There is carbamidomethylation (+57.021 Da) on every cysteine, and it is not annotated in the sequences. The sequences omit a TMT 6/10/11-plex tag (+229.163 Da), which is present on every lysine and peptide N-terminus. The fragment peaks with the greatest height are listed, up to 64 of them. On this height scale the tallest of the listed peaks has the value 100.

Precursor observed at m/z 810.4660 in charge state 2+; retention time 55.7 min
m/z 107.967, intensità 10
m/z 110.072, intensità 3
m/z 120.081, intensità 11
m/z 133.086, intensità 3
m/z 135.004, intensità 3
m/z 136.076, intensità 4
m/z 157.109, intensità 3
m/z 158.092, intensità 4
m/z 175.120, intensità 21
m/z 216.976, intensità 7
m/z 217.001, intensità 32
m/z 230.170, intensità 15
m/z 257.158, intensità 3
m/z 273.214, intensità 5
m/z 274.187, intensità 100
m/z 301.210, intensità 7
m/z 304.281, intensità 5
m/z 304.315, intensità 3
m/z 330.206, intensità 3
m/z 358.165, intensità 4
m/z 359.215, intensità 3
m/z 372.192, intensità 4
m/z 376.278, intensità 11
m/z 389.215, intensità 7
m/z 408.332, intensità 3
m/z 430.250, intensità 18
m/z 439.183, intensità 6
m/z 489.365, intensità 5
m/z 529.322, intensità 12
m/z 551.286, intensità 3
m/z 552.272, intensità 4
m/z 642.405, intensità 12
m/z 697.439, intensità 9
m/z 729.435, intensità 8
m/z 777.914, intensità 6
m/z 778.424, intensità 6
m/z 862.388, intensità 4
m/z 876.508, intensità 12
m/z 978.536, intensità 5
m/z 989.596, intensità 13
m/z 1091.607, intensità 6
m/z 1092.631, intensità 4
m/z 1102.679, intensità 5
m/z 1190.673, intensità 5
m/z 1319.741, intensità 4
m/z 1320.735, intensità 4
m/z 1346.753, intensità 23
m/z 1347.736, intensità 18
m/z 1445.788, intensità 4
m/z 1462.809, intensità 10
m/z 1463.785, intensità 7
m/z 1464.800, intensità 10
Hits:
1. AEVLSFILEDVR - 0.99
PTMs: only the fixed ones; Formula: C71[13C]4H123N16[15N]O22; Share of listed intensity explained: 63%; Bonds covered: 11 of 11; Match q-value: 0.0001; Protein: Symplekin scaffold protein (Sympk, A0A0G2K1E5); Position in protein: 720-731; Observed mass: 1618.917 Da; Residues whose order the peaks leave open: none
Marked peaks:
m/z 107.967, intensità 10 [none]
m/z 110.072, intensità 3 [none]
m/z 120.081, intensità 11 [imm. F]
m/z 133.086, intensità 3 [none]
m/z 135.004, intensità 3 [none]
m/z 136.076, intensità 4 [none]
m/z 157.109, intensità 3 [y1-H2O]
m/z 158.092, intensità 4 [y1-NH3]
m/z 175.120, intensità 21 [y1]
m/z 216.976, intensità 7 [none]
m/z 217.001, intensità 32 [none]
m/z 230.170, intensità 15 [tag ion]
m/z 257.158, intensità 3 [y2-NH3]
m/z 273.214, intensità 5 [a1]
m/z 274.187, intensità 100 [y2]
m/z 301.210, intensità 7 [b1]
m/z 304.281, intensità 5 [none]
m/z 304.315, intensità 3 [none]
m/z 330.206, intensità 3 [none]
m/z 358.165, intensità 4 [internal LED]
m/z 359.215, intensità 3 [none]
m/z 372.192, intensità 4 [y3-NH3]
m/z 376.278, intensità 11 [none]
m/z 389.215, intensità 7 [y3]
m/z 408.332, intensità 3 [none]
m/z 430.250, intensità 18 [b2]
m/z 439.183, intensità 6 [none]
m/z 489.365, intensità 5 [none]
m/z 529.322, intensità 12 [b3]
m/z 551.286, intensità 3 [none]
m/z 552.272, intensità 4 [none]
m/z 642.405, intensità 12 [b4]
m/z 697.439, intensità 9 [none]
m/z 729.435, intensità 8 [b5]
m/z 777.914, intensità 6 [none]
m/z 778.424, intensità 6 [none]
m/z 862.388, intensità 4 [none]
m/z 876.508, intensità 12 [b6]
m/z 978.536, intensità 5 [y8]
m/z 989.596, intensità 13 [b7]
m/z 1091.607, intensità 6 [y9]
m/z 1092.631, intensità 4 [none]
m/z 1102.679, intensità 5 [b8]
m/z 1190.673, intensità 5 [y10]
m/z 1319.741, intensità 4 [y11]
m/z 1320.735, intensità 4 [y11+i]
m/z 1346.753, intensità 23 [b10]
m/z 1347.736, intensità 18 [none]
m/z 1445.788, intensità 4 [b11]
m/z 1462.809, intensità 10 [none]
m/z 1463.785, intensità 7 [none]
m/z 1464.800, intensità 10 [none]

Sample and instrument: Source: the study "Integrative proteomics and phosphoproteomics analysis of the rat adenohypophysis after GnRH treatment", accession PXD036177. Species: Rattus norvegicus. Sample details: material: adenohypophysis; multiplexed conditions: negative control and GnRH (gonadorelin) treated. Proteins were cut into peptides with trypsin. Data were collected with HCD fragmentation on Q Exactive HF.